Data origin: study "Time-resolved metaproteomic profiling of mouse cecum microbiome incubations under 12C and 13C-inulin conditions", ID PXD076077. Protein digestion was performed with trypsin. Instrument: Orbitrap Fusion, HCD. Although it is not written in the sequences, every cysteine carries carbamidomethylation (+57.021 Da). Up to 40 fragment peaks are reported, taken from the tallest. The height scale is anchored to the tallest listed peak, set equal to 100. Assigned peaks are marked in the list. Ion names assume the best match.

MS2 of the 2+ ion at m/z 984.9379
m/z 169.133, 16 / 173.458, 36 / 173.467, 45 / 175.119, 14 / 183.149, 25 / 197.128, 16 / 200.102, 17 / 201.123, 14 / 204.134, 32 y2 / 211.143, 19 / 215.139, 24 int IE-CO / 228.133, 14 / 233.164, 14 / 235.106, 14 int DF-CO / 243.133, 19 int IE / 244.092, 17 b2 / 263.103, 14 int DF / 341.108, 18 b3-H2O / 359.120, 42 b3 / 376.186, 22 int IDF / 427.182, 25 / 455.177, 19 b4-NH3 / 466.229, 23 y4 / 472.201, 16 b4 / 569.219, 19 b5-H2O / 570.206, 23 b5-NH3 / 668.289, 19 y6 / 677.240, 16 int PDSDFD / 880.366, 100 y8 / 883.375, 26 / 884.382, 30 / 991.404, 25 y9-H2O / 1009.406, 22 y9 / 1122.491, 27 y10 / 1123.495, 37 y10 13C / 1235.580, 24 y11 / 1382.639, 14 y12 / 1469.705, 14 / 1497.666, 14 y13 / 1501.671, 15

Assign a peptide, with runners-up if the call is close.
* QDDIDFIIEPDSDFDGK (99%)

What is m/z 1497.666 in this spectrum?
m/z 1497.666 is assigned as y13, that is, the last 13 residues (DFIIEPDSDFDGK), charge 1+.

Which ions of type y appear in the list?
y2, y4, y6, y8, y9, y10, y11, y12 and y13.

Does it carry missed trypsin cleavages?
No missed cleavages.

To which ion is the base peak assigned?
The signal at m/z 880.366 is annotated y8: the last 8 residues (PDSDFDGK), charge 1+.